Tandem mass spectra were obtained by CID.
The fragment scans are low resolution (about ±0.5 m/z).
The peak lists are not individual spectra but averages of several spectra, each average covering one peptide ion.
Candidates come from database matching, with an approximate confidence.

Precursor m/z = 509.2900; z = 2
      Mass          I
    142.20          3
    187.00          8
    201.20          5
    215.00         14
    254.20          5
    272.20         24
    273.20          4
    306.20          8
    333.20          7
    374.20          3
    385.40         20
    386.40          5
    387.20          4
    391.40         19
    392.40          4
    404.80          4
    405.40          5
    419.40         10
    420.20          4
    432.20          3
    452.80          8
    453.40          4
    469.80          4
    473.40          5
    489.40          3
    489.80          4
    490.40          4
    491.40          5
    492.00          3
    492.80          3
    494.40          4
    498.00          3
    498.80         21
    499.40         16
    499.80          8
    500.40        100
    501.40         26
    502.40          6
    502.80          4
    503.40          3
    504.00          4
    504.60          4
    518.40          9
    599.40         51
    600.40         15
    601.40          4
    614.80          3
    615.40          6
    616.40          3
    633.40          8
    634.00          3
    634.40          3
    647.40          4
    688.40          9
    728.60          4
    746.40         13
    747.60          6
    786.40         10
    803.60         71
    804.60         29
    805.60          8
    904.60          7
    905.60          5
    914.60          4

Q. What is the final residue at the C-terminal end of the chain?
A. Arginine, R.

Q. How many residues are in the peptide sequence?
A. The peptide has 9 residues.

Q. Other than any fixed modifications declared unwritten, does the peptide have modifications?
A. No, none.

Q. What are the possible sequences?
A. {"ITGFVDIPR": "almost certain"}

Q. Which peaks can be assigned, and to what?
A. a2 187.00, b2 215.00, y2 or b3 272.20, y3 385.40, y3 M+1 386.40, b4 419.40, b4 M+1 420.20, b5 518.40, y5 599.40, y5 M+1 600.40, b6-H2O 615.40, b6-H2O M+1 616.40, b6 633.40, y6 or b7 746.40, y7-NH3 786.40, y7 803.60, y7 M+1 804.60, y8 904.60, y8 M+1 905.60

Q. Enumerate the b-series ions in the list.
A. b2, b4, b5 and b6.

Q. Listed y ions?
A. y3, y5, y7 and y8.

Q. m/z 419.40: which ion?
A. The m/z 419.40 peak is b4, meaning the first 4 residues (ITGF), charge 1+.